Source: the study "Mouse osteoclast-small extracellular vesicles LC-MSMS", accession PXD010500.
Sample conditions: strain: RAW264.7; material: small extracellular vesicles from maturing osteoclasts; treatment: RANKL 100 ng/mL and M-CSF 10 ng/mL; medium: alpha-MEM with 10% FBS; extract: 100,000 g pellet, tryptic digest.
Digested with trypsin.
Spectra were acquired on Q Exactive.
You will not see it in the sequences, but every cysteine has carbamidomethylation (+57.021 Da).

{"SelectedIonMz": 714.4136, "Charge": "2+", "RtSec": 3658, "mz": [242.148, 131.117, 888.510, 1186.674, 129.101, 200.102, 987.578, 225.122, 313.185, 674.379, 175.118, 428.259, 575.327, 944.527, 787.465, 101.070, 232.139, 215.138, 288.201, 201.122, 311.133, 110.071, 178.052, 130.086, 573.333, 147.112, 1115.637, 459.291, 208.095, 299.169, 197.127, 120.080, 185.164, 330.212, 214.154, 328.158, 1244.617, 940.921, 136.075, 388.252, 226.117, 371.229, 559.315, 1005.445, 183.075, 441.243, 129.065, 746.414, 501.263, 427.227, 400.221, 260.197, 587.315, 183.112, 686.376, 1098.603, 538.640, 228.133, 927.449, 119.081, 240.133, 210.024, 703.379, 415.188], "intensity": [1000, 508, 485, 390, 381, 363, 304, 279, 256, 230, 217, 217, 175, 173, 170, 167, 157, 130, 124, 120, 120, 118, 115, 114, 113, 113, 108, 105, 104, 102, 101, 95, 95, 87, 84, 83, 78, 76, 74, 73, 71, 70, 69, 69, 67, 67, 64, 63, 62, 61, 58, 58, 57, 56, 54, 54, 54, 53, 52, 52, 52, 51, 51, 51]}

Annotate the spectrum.
y1 (147.112), y2 (260.197), y3 (388.252), y4 (459.291), y5 (573.333), y6 (674.379), y7 (787.465), y8 (888.510), y9 (987.578), y10 (1115.637), y11 (1186.674), b2 (242.148), b3 (313.185), b4 (441.243), y1-H2O (129.101), y1-NH3 (130.086), y3-NH3 (371.229), y10-NH3 (1098.603), b2-NH3 (225.122), a2 (214.154), int VT-H2O (183.112), int TL-H2O (197.127), int QA (200.102), int VT (201.122), int TL (215.138), int QV (228.133), int AQV (299.169), int QAQ (328.158), int TNAQ (415.188), int QAQV (427.227), Imm-Q (101.070)

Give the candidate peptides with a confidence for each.
- LQAQVTLTNAQLK [very high, 99%]

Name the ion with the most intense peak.
The m/z 242.148 peak is b2, meaning the first 2 residues (LQ), charge 1+.